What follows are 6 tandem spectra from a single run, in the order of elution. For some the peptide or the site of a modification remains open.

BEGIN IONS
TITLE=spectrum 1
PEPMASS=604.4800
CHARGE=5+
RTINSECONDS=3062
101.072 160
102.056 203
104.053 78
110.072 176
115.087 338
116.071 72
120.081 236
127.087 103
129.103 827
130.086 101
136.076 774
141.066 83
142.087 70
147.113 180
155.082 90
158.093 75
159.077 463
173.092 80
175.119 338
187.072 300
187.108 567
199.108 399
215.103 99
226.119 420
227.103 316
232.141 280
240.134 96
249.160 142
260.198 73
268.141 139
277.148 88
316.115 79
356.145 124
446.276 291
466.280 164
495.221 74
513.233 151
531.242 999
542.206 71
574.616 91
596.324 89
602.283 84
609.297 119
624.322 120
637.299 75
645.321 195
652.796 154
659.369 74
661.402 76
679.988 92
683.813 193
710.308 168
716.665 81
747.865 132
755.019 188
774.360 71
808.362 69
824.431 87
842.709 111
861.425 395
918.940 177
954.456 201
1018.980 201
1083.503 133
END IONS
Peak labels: 531.242 is b5, 861.425 is y15²⁺, 175.119 is y1, 446.276 is y4, 102.056 is E immonium, 954.456 is y17²⁺, 1018.980 is y18²⁺, 683.813 is y11²⁺, 755.019 is y20³⁺, 918.940 is y16²⁺, 101.072 is Q immonium, 513.233 is b5-H2O, 1083.503 is y19²⁺, 747.865 is y12²⁺, 356.145 is internal PEE, 240.134 is b2-H2O, 574.616 is y15³⁺, 316.115 is internal EAD, 158.093 is y1-NH3, 808.362 is y7
Best candidate: KEASDPQPEEADGGLKSWRESC[+57.0215]DSALR
Conf.: very likely
Modified residues: carbamidomethylation on C22 | Share of listed intensity explained: 34%

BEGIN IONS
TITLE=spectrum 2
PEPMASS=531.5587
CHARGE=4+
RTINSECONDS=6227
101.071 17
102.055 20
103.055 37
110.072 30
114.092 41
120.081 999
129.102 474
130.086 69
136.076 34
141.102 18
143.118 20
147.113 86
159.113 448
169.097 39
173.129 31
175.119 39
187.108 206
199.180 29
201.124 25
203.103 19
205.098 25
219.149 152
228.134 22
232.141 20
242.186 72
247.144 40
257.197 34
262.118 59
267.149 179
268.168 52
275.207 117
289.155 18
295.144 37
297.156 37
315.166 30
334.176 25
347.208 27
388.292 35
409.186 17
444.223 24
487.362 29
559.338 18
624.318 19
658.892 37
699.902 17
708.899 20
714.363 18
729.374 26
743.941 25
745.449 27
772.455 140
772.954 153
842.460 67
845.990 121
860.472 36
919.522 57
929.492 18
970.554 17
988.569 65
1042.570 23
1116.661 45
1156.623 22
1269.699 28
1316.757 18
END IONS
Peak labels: 120.081 is F immonium, 129.102 is y1-H2O, 159.113 is a2, 187.108 is b2, 267.149 is internal FF-CO, 772.954 is y14²⁺ 13C, 219.149 is internal VF-CO, 772.455 is y14²⁺, 845.990 is y15²⁺, 275.207 is y2, 147.113 is y1, 242.186 is internal IK, 130.086 is y1-NH3, 842.460 is y7-H2O, 988.569 is y8, 262.118 is internal FGG, 919.522 is y16²⁺, 268.168 is b3-H2O, 1116.661 is y9, 247.144 is internal VF, 169.097 is b2-H2O, 295.144 is internal FF, 658.892 is y11²⁺, 860.472 is y7, 388.292 is y3, 257.197 is y2-H2O, 173.129 is internal LS-CO, 315.166 is internal GGLS, 487.362 is y4, 745.449 is y6, 201.124 is internal LS, 205.098 is internal FG, 743.941 is y13²⁺, 334.176 is internal SVF, 228.134 is internal GGL, 102.055 is E immonium, 409.186 is internal FFGG, 970.554 is y8-H2O
Best candidate: VSVFFGGLSIKKDEEVLKK
Conf.: near certain
Modified residues: none | Share of listed intensity explained: 87%

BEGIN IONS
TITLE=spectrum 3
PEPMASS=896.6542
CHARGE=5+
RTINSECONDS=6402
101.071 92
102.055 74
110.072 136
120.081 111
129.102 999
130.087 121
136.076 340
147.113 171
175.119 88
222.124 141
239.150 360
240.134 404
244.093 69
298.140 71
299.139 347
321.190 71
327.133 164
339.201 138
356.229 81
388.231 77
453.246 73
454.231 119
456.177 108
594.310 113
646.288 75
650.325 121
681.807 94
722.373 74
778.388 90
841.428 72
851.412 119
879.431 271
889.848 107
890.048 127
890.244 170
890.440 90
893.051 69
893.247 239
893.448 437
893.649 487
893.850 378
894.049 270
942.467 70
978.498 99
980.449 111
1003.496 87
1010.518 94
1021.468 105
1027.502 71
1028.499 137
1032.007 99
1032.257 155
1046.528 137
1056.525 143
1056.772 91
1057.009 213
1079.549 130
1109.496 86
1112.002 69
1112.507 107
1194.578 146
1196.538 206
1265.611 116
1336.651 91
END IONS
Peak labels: 129.102 is y1-H2O, 893.649 is parent-NH3⁵⁺ 13C2, 893.448 is parent-NH3⁵⁺ 13C, 240.134 is b2-NH3, 893.850 is parent-NH3⁵⁺ 13C3, 239.150 is b2-H2O, 893.247 is parent-NH3⁵⁺, 1196.538 is y11, 147.113 is y1, 339.201 is b3-NH3, 130.087 is y1-NH3, 851.412 is y8, 454.231 is b4-NH3, 594.310 is y6, 980.449 is y9, 1112.507 is y20-NH3²⁺ 13C, 1010.518 is b9-NH3, 101.071 is a1, 1109.496 is y10, 356.229 is b3, 722.373 is y7, 102.055 is E immonium, 453.246 is b4-H2O, 1112.002 is y20-NH3²⁺, 893.051 is parent-H2O⁵⁺
Best candidate: QKVDSLLENLEKIEKEQSKQAVEMKNDKSEEEQSSSSVK
Conf.: toss-up

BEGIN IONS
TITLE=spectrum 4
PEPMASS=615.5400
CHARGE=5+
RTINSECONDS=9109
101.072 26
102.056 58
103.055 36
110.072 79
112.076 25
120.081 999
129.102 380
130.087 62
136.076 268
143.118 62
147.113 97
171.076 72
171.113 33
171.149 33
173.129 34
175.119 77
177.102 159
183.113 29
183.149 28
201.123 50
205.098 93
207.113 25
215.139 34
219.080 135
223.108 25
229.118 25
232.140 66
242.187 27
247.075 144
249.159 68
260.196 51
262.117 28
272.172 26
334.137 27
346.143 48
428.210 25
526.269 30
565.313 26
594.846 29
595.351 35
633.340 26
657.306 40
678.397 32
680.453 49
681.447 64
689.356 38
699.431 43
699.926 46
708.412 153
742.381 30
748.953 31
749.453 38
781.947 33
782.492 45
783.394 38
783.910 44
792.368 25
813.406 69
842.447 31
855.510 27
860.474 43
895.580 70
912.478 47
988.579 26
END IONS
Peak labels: 120.081 is F immonium, 129.102 is y1-H2O, 136.076 is Y immonium, 177.102 is internal FG-CO, 708.412 is y13²⁺, 147.113 is y1, 205.098 is internal FG, 143.118 is internal VA-CO, 130.087 is y1-NH3, 102.056 is E immonium, 260.196 is y2, 201.123 is internal LS, 860.474 is y7, 657.306 is b5, 595.351 is y10²⁺ 13C, 173.129 is internal LS-CO, 781.947 is y14²⁺, 171.113 is internal VA, 526.269 is b4, 183.113 is internal LS-H2O, 594.846 is y10²⁺, 262.117 is internal FGG, 242.187 is y2-H2O, 988.579 is y8, 633.340 is b11²⁺, 207.113 is a2, 229.118 is internal EV
Best candidate: FSKYMPNVKVAVFFGGLSIKKDEEVLK
Conf.: very likely
Modified residues: none | Share of listed intensity explained: 62%

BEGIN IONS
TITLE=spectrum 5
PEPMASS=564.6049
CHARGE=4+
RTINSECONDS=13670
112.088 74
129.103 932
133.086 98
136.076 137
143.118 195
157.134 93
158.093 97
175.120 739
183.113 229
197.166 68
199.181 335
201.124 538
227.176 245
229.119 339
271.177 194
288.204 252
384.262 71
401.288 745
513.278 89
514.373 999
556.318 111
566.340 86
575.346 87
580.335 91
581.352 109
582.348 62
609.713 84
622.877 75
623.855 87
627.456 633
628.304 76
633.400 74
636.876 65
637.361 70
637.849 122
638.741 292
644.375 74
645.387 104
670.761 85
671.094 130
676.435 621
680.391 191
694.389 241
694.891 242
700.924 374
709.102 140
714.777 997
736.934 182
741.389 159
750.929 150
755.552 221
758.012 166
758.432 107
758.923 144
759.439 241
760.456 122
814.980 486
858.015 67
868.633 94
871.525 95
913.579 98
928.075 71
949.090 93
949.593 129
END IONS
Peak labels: 514.373 is y4, 714.777 is y18³⁺, 401.288 is y3, 175.120 is y1, 627.456 is y5, 676.435 is y17³⁺, 201.124 is a2, 814.980 is b14²⁺, 229.119 is b2, 199.181 is internal LI-CO, 638.741 is y16³⁺, 288.204 is y2, 227.176 is internal LI, 694.891 is b12²⁺ 13C, 694.389 is b12²⁺, 755.552 is y6, 271.177 is y2-NH3, 758.012 is y12²⁺, 741.389 is b7, 750.929 is b13²⁺, 136.076 is Y immonium, 949.593 is y16-NH3²⁺ 13C, 637.849 is b11²⁺, 556.318 is b10²⁺, 581.352 is b15³⁺, 913.579 is y15-NH3²⁺, 158.093 is y1-NH3, 871.525 is b15²⁺, 868.633 is y7, 949.090 is y16-NH3²⁺, 112.088 is R-NH3 immonium, 384.262 is y3-NH3
Best candidate: LDIAGRDITRYLIKLLLLR
Conf.: near certain
Modified residues: none | Share of listed intensity explained: 68%

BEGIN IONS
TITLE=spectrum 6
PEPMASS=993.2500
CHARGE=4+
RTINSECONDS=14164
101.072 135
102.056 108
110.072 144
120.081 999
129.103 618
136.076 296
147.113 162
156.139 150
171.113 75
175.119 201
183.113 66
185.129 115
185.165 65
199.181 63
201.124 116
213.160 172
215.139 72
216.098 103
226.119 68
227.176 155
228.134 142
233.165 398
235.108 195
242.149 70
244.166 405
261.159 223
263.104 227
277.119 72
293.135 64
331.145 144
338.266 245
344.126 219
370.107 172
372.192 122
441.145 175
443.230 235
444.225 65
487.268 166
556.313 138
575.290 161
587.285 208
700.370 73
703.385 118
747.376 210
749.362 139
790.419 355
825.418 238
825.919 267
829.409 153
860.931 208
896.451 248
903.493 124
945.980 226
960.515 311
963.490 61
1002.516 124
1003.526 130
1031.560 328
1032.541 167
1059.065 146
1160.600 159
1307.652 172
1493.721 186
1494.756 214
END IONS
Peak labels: 120.081 is F immonium, 233.165 is internal FI-CO, 790.419 is y7, 1031.560 is y10, 960.515 is y9, 825.919 is y16²⁺ 13C, 896.451 is y18²⁺, 825.418 is y16²⁺, 443.230 is y4-H2O, 263.104 is b2, 945.980 is y19²⁺, 261.159 is internal FI, 1494.756 is y30-H2O²⁺, 747.376 is y14²⁺, 860.931 is y17²⁺, 175.119 is y1, 235.108 is a2, 1493.721 is y14, 213.160 is internal VL, 1307.652 is y12, 487.268 is internal IKNM, 575.290 is y5, 1160.600 is y11, 227.176 is internal LI, 1059.065 is y21²⁺, 331.145 is internal C[+57.0215]AV, 228.134 is internal AGV, 749.362 is b6, 101.072 is Q immonium, 903.493 is y8, 1002.516 is y20²⁺, 703.385 is y6, 201.124 is internal IS, 102.056 is E immonium, 216.098 is internal SQ, 171.113 is internal AV, 215.139 is internal IT, 277.119 is internal EF, 242.149 is internal VAA, 183.113 is internal IS-H2O, 444.225 is y4-NH3, 185.165 is internal VL-CO, 199.181 is internal LI-CO, 963.490 is b8
Best candidate: DFIKNMITGTSQADC[+57.0215]AVLIVAAGVGEFEAGISKNGQTR via the M+1 peak
Conf.: likely
Other contenders: DFIKNMITGTSQ[+0.9840]ADC[+57.0215]AVLIVAAGVGEFEAGISKNGQTR (long shot)
Either deamidation, or the instrument picked a heavier isotope.

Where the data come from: Source organism: Homo sapiens. Conditions of this sample: material: peripheral blood mononuclear cells; treatment: inflammatory stimulation; extract: nuclear proteins; method: Q Exactive LC-MS/MS. Digest: trypsin. Fragmentation mode: HCD.